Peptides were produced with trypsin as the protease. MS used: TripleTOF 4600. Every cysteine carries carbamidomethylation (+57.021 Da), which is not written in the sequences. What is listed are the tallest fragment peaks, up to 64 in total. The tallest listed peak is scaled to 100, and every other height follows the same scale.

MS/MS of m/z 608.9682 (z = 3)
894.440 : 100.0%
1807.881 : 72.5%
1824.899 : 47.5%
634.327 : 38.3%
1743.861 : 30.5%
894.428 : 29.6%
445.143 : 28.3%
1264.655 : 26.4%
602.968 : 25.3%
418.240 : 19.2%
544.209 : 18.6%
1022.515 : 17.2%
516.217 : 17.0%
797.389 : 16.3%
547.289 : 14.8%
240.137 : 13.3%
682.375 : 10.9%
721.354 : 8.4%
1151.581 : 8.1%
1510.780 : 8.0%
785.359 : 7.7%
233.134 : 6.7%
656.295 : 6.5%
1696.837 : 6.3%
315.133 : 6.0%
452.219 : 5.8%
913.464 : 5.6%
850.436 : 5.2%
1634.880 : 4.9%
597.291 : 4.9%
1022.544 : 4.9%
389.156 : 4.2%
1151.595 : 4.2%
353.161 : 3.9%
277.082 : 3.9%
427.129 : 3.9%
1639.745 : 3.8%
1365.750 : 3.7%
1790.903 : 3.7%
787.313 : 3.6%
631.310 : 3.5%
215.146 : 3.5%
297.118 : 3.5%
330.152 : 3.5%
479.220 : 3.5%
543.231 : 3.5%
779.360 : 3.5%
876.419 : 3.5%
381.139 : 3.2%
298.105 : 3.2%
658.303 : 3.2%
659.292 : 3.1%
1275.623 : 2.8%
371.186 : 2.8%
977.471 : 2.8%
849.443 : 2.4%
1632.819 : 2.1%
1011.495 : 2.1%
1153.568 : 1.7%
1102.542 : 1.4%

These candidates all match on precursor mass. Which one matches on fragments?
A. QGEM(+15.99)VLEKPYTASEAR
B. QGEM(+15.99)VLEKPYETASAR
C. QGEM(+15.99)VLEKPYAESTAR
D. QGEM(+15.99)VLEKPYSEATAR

Best fit: D
Tally of matched b and y ions: 10 for A, 10 for B, 10 for C and 12 for D.

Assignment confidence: 0.99
Ions assigned: 1824.899 prec+; 634.327 y6+; 894.428 y8+; 445.143 b4-NH3+; 1264.655 y11+; 602.968 prec-H2O+++; 418.240 y4+; 544.209 b5-NH3+; 1022.515 y9+; 797.389 y7+; 547.289 y5+; 682.375 y12++; 1151.581 y10+; 1510.780 y13+; 785.359 b7-H2O+; 656.295 b6-H2O+; 1696.837 y15+; 315.133 b3+; 913.464 b8-H2O+; 631.310 b11-NH3++; 297.118 b3-H2O+; 543.231 b5-H2O+; 779.360 y7-H2O+; 876.419 y8-H2O+; 298.105 b3-NH3+; 1011.495 b9-NH3+